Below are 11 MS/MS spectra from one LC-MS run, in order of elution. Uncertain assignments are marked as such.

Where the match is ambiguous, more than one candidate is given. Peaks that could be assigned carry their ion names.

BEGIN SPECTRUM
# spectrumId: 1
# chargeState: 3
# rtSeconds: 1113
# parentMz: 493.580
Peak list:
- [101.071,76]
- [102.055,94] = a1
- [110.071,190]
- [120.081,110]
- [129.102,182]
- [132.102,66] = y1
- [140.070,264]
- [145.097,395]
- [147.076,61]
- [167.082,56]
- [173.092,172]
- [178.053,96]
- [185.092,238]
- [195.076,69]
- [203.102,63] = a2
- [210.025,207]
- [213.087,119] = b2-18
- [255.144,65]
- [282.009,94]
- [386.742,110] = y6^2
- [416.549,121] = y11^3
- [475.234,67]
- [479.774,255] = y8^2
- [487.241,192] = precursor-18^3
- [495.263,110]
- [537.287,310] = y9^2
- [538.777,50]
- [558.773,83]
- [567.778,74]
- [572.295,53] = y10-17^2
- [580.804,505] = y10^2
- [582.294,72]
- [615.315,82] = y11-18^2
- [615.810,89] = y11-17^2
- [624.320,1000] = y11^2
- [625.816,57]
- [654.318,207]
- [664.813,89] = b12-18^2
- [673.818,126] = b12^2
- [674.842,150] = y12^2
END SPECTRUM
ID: ETSSDADRAREKL via the M+1 peak (99%)
Modifications: none
Intensity explained: 53%
Protein match: RNA binding protein fox-1 homolog 3 (RBFOX3, A6NFN3)

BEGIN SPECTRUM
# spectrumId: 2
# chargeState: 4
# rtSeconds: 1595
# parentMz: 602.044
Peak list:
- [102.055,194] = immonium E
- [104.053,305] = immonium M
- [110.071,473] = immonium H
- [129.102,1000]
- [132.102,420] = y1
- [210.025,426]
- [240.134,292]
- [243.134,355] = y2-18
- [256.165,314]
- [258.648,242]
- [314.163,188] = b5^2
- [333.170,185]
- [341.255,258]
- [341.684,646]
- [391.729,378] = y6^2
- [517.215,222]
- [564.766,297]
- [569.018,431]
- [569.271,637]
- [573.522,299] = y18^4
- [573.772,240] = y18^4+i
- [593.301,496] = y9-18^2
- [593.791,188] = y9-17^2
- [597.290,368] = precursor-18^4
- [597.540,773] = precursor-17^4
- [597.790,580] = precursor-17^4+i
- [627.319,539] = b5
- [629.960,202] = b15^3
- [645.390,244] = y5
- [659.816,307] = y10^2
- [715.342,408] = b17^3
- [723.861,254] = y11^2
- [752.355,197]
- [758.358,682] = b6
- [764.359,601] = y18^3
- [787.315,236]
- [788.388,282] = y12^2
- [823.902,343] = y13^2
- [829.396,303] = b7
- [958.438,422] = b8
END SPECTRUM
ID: LDRNQMAEKDEYEHKQKEL via the M+1 peak (99%)
Modifications: none
Intensity explained: 65%
Protein match: Heat shock-related 70 kDa protein 2 (HSPA2, P54652)

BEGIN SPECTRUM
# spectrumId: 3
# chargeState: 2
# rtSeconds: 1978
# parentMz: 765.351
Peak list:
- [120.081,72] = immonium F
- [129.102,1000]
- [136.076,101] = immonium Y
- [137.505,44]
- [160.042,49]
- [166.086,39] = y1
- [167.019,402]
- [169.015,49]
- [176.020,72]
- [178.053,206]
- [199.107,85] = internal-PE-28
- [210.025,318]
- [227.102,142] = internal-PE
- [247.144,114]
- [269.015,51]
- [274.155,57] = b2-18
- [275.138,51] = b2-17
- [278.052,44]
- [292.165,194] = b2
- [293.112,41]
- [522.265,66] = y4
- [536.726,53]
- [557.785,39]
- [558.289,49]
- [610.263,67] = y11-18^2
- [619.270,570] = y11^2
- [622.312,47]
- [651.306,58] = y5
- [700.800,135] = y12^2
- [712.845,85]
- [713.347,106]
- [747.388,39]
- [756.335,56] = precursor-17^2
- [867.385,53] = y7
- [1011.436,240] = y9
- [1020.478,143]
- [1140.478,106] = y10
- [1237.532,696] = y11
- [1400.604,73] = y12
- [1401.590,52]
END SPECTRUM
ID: KYPEGSSEEREAF via the M+1 peak (99%)
Modifications: none
Intensity explained: 49%
Protein match: Protein-glutamine gamma-glutamyltransferase 2 (TGM2, P21980)

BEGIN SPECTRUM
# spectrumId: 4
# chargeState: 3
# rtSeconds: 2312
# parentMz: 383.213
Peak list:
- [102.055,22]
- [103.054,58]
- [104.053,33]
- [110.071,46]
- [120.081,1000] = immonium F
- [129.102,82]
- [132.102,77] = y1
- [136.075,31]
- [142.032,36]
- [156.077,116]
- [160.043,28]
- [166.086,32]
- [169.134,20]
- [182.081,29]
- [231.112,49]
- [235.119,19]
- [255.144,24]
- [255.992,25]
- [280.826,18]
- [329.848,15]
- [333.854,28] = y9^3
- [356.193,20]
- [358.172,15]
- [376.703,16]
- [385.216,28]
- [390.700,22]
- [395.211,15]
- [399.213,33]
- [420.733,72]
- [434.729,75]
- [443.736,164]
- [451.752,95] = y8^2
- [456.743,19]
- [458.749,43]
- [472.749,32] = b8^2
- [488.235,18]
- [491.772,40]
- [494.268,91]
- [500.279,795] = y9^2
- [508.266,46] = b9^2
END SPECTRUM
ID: FPVRGRC[Carbamidomethyl]AAL via the M+1 peak (90%)
Modifications: carbamidomethylation on C7
Intensity explained: 60%
Protein match: Glutathione S-transferase P (GSTP1, P09211)

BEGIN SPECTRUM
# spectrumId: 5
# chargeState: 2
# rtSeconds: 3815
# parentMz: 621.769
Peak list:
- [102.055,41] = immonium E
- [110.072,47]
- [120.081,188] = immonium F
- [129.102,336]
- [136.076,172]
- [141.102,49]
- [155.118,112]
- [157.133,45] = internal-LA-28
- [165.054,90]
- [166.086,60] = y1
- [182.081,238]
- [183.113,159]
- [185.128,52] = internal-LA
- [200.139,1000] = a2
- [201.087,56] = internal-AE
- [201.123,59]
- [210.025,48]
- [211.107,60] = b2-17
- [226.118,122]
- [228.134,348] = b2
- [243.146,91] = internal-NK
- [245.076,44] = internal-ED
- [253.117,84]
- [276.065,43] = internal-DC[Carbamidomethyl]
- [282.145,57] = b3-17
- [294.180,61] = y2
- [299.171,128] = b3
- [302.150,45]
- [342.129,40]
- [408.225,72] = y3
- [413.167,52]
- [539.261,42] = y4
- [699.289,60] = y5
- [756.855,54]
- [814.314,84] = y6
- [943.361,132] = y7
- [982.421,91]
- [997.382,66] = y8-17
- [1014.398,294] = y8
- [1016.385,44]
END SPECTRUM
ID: NLAEDC[Carbamidomethyl]MNKF via the M+1 peak (99%)
Modifications: carbamidomethylation on C6
Intensity explained: 62%
Protein match: Syntaxin-binding protein 3 (STXBP3, O00186)

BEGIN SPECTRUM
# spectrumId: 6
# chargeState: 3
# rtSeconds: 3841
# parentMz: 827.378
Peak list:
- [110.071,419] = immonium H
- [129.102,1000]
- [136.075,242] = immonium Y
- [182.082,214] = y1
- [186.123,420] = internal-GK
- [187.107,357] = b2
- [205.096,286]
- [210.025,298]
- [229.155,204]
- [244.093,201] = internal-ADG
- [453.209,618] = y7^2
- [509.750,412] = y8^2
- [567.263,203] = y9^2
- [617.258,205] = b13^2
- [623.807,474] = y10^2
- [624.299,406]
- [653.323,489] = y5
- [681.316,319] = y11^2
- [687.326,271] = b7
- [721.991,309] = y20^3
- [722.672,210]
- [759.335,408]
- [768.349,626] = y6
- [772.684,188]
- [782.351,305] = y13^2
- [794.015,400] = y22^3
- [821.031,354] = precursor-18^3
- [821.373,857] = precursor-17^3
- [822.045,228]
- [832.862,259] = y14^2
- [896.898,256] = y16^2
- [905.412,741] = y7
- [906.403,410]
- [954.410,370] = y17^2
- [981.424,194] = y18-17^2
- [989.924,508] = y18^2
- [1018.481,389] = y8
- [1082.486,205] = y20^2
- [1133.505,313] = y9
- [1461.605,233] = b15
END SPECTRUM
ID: VSEGKADGATSDDLDLHDDRLSY via the M+1 peak (99%)
Modifications: none
Intensity explained: 75%
Protein match: Tight junction protein 1 (TJP1, Q07157)

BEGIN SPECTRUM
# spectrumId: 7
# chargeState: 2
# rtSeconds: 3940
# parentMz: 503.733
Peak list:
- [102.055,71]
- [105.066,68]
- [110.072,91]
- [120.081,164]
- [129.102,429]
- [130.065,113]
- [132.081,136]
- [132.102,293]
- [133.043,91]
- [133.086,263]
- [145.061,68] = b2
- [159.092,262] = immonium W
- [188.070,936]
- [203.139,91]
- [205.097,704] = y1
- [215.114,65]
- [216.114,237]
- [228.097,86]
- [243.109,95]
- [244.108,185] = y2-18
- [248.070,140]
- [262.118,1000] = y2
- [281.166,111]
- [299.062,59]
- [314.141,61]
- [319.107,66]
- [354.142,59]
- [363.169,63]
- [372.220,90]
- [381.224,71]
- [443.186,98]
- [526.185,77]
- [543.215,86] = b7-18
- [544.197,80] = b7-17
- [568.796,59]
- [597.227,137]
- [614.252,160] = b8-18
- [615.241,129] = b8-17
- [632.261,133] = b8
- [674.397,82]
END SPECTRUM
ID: SGSNSGAAIGW (90%)
Modifications: none
Intensity explained: 39%
Protein match: TAR DNA-binding protein 43 (TARDBP, Q13148)

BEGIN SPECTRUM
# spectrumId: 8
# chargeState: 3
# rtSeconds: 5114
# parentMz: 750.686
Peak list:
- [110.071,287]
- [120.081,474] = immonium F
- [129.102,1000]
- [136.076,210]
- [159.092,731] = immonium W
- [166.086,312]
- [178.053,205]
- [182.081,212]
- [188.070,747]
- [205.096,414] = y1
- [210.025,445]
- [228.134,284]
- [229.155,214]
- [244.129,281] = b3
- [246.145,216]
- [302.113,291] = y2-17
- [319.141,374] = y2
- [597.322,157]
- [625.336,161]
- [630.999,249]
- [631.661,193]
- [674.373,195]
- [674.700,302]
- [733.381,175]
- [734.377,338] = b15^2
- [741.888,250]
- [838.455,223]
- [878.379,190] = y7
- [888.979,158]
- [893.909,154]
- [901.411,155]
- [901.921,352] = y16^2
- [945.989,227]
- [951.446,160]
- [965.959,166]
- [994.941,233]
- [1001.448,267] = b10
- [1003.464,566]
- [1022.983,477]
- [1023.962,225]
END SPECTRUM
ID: SGVSDAEARQPGKSPPFSMNW via the M+2 peak (85%); or SGVSDAEARQ[Deamidated]PGKSPPFSMNW via the M+1 peak (5%)
Either deamidation, or the instrument picked a heavier isotope.
Modifications: none
Intensity explained: 30%
Protein match: Double-stranded RNA-specific editase B2 (ADARB2, Q9NS39)

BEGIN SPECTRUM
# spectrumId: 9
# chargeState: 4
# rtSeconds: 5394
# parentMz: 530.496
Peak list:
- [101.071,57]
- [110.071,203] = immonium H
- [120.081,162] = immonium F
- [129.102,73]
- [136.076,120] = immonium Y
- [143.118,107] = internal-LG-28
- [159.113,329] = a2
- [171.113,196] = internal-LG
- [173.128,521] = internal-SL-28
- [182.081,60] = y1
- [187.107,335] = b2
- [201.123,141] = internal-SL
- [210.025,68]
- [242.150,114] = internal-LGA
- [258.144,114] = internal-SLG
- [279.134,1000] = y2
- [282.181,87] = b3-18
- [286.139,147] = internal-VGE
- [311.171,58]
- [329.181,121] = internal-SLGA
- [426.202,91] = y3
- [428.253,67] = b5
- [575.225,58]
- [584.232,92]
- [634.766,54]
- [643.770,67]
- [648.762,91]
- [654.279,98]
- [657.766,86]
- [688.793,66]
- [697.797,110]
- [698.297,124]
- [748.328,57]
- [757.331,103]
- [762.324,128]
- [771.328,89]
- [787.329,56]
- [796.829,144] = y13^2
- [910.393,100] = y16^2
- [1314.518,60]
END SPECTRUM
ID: VSLGAVGEGFHN[Deamidated]YHHSFPY (75%); or something unlisted (25%)

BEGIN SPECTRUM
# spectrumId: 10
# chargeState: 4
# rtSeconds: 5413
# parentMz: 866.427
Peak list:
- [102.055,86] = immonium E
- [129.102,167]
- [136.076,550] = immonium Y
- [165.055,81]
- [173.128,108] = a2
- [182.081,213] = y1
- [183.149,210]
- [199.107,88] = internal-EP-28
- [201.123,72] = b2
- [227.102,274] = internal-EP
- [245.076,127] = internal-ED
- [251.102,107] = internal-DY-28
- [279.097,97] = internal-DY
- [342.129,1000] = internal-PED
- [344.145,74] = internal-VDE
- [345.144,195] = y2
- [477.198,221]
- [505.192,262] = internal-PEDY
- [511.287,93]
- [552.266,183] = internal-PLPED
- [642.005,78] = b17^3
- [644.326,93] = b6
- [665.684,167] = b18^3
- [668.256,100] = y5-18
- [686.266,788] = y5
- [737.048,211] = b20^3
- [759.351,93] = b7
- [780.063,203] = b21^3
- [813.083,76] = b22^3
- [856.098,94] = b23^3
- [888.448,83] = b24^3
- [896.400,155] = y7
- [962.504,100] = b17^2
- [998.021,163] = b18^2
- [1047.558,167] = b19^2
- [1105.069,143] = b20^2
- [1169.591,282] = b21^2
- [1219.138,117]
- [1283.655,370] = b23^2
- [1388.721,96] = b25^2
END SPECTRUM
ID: SLKEGEDQKEIKIEPAQAVDEVEPLPEDYY via the M+1 peak (90%)
Modifications: none
Intensity explained: 89%
Protein match: Dynactin subunit 4 (DCTN4, Q9UJW0)

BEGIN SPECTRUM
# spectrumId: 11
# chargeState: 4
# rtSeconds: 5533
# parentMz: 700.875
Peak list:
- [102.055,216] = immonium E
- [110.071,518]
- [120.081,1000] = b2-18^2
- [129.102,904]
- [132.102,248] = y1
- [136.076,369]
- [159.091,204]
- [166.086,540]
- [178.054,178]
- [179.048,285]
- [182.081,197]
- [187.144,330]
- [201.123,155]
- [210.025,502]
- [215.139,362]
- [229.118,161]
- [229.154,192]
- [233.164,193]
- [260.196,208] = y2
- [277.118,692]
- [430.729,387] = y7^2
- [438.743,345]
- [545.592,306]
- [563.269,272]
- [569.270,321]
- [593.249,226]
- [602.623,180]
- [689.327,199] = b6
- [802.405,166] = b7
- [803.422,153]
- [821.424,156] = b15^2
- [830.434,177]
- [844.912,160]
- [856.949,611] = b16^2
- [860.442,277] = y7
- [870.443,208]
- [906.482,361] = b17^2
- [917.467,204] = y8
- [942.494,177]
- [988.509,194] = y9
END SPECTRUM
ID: KQMTEAIGPSTIRDLAVAGPEM[Oxidation]QVKL via the M+1 peak (90%)
Modifications: oxidation on M22
Intensity explained: 34%
Protein match: Major vault protein (MVP, Q14764)

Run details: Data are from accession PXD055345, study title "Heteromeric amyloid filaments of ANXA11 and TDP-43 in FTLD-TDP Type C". Organism of origin: Homo sapiens. Sarkosyl-insoluble filaments, HFIP disassembly, urea, reduction/alkylation, chymotrypsin digestion, STAGE-tip fractionation (5-60% MeCN), nanoLC C18, Q Exactive Plus, DDA top15. Sample conditions: material: prefrontal cortex, sarkosyl-insoluble filament extract; clinical group: FTLD-TDP type C; extract: sarkosyl-insoluble, chymotrypsin digest; fraction: 1. Proteins were digested with chymotrypsin. Instrument and fragmentation method: Q Exactive Plus, HCD.